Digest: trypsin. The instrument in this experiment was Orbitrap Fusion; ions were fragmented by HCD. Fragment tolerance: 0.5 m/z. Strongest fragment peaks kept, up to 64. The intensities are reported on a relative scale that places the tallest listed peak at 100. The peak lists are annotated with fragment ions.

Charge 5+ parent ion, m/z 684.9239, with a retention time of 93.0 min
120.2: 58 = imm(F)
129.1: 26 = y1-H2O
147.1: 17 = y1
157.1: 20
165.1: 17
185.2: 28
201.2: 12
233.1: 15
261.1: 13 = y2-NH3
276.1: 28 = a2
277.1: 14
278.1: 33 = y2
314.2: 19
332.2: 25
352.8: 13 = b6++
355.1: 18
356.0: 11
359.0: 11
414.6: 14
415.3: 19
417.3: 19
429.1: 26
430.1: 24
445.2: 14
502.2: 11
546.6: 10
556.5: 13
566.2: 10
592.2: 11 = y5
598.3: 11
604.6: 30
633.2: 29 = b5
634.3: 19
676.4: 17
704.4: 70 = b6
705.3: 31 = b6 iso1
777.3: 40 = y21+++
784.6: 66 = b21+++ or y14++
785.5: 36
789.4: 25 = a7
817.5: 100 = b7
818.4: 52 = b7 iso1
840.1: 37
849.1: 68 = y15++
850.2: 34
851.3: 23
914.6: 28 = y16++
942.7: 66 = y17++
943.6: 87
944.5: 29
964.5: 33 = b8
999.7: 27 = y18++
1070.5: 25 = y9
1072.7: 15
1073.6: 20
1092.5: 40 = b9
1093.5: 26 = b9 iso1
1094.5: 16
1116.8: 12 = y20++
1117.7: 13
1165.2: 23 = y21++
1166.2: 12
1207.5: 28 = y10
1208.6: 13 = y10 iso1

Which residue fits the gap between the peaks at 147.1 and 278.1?
The gap equals 131.0 and corresponds to methionine (M), which has a residue mass of 131.0.

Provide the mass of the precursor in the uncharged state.
Evaluating 5 × (m/z − 1.00728) gives 3419.583 Da.

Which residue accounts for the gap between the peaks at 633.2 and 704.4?
gap=71.2; residue=alanine (A); residue mass=71.0

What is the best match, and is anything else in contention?
FRCPEALFQPSFLGMESCGIHETTFNSIMK [0.99]